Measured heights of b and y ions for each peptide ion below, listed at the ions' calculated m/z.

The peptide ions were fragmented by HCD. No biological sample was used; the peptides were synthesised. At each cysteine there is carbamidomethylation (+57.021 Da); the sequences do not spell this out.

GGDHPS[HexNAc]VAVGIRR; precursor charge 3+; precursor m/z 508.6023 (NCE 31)
175.119 ... 33 y1
230.077 ... 3 b3
367.136 ... 46 b4
501.326 ... 4 y4
579.336 ... 100 y9^2
600.394 ... 5 y5
647.865 ... 12 y10^2
671.431 ... 4 y6
675.344 ... 4 b12^2

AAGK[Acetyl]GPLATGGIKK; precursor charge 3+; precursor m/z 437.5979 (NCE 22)
143.081 ... 19 b2
147.113 ... 2 y1
200.103 ... 2 b3
251.671 ... 1 y5^2
262.645 ... 1 b6^2
275.208 ... 1 y2
302.195 ... 7 y6^2
319.187 ... 2 b7^2
337.713 ... 4 y7^2
354.706 ... 2 b8^2
370.208 ... 5 b4
427.230 ... 4 b5
442.782 ... 3 y9^2
445.313 ... 1 y4
471.293 ... 31 y10^2
502.335 ... 8 y5
524.283 ... 4 b6
556.345 ... 8 y11^2
584.856 ... 100 y12^2
603.382 ... 10 y6
620.375 ... 20 y13^2
637.367 ... 5 b7
674.420 ... 8 y7
708.404 ... 3 b8
787.504 ... 1 y8
884.556 ... 2 y9
941.578 ... 5 y10

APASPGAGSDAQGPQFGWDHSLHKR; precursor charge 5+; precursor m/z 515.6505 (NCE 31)
169.097 ... 16 b2
175.119 ... 30 y1
220.640 ... 1 y3^2
240.134 ... 8 b3
298.163 ... 1 y7^3
303.214 ... 11 y2
320.698 ... 3 y5^2
327.166 ... 34 b4
379.197 ... 3 y9^3
389.228 ... 37 y6^2
424.219 ... 1 b5
428.220 ... 4 y10^3
440.273 ... 15 y3
446.741 ... 16 y7^2
481.241 ... 59 b6
503.257 ... 25 y12^3
522.264 ... 11 y13^3
539.781 ... 17 y8^2
552.278 ... 20 b7
553.357 ... 13 y4
564.950 ... 3 y14^3
568.291 ... 85 y9^2
609.299 ... 17 b8
640.389 ... 30 y5
641.826 ... 100 y10^2
696.331 ... 5 b9
705.855 ... 14 y11^2
754.381 ... 31 y12^2
777.448 ... 26 y6
782.892 ... 70 y13^2
811.358 ... 23 b10
846.921 ... 3 y14^2
882.395 ... 7 b11
892.475 ... 11 y7
939.953 ... 2 y16^2
1078.554 ... 3 y8
1135.576 ... 8 y9
1282.644 ... 4 y10

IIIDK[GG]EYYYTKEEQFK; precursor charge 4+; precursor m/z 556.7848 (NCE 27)
147.113 ... 4 y1
227.175 ... 30 b2
294.181 ... 3 y2
340.259 ... 1 b3
404.714 ... 3 y6^2
422.240 ... 2 y3
455.237 ... 6 y7^2
536.769 ... 15 y8^2
551.282 ... 3 y4
590.618 ... 9 y12^3
618.301 ... 21 y9^2
628.960 ... 27 y13^3
666.655 ... 100 y14^3
680.325 ... 8 y5
699.832 ... 19 y10^2
704.349 ... 25 y15^3
764.354 ... 14 y11^2
808.420 ... 5 y6
826.467 ... 1 b6
885.423 ... 10 y12^2
909.468 ... 6 y7
942.936 ... 29 y13^2
999.478 ... 3 y14^2
1072.531 ... 3 y8
1235.594 ... 1 y9

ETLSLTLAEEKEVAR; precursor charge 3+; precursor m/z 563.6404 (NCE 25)
231.098 ... 6 b2
345.224 ... 1 y3
366.206 ... 2 y6^2
430.727 ... 2 y7^2
466.246 ... 12 y8^2
474.267 ... 2 y4
522.788 ... 20 y9^2
573.312 ... 82 y10^2
602.362 ... 2 y5
629.854 ... 49 y11^2
673.370 ... 100 y12^2
729.912 ... 39 y13^2
731.405 ... 3 y6
780.436 ... 4 y14^2
860.447 ... 4 y7
931.484 ... 6 y8
1044.568 ... 1 y9

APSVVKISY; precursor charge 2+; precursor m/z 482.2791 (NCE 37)
169.097 ... 100 b2
182.081 ... 91 y1
256.129 ... 35 b3
269.113 ... 97 y2
355.198 ... 12 b4
382.197 ... 16 y3
446.761 ... 82 y8^2
454.266 ... 10 b5
510.292 ... 82 y4
582.361 ... 3 b6
609.361 ... 60 y5
695.445 ... 3 b7
708.429 ... 21 y6
782.477 ... 2 b8
795.461 ... 46 y7
892.514 ... 3 y8

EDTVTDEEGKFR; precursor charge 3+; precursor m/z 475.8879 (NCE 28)
175.119 ... 2 y1
245.077 ... 5 b2
254.156 ... 2 y4^2
318.677 ... 1 y5^2
322.187 ... 3 y2
346.124 ... 3 b3
383.198 ... 8 y6^2
440.712 ... 19 y7^2
491.235 ... 100 y8^2
507.304 ... 7 y4
540.770 ... 17 y9^2
591.293 ... 8 y10^2
636.346 ... 4 y5
648.807 ... 2 y11^2
765.389 ... 4 y6
880.416 ... 3 y7
981.464 ... 3 y8

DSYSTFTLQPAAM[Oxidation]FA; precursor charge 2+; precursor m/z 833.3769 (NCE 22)
237.123 ... 18 y2
384.159 ... 10 y3
453.162 ... 3 b4
455.196 ... 4 y4
554.209 ... 2 b5
623.286 ... 100 y6
701.278 ... 7 b6
751.344 ... 26 y7
802.325 ... 6 b7
864.428 ... 4 y8
915.409 ... 9 b8
965.476 ... 14 y9
1043.468 ... 14 b9
1112.544 ... 6 y10
1211.558 ... 2 b11
1282.595 ... 3 b12
1429.630 ... 4 b13

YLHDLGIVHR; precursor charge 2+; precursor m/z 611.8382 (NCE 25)
175.119 ... 5 y1
277.155 ... 3 b2
312.178 ... 3 y2
411.246 ... 6 y3
414.214 ... 13 b3
473.764 ... 100 y8^2
524.330 ... 2 y4
529.241 ... 9 b4
530.307 ... 11 y9^2
581.352 ... 15 y5
642.325 ... 7 b5
694.436 ... 12 y6
699.346 ... 2 b6
809.463 ... 18 y7
812.430 ... 2 b7
911.499 ... 2 b8
946.522 ... 9 y8
1048.557 ... 2 b9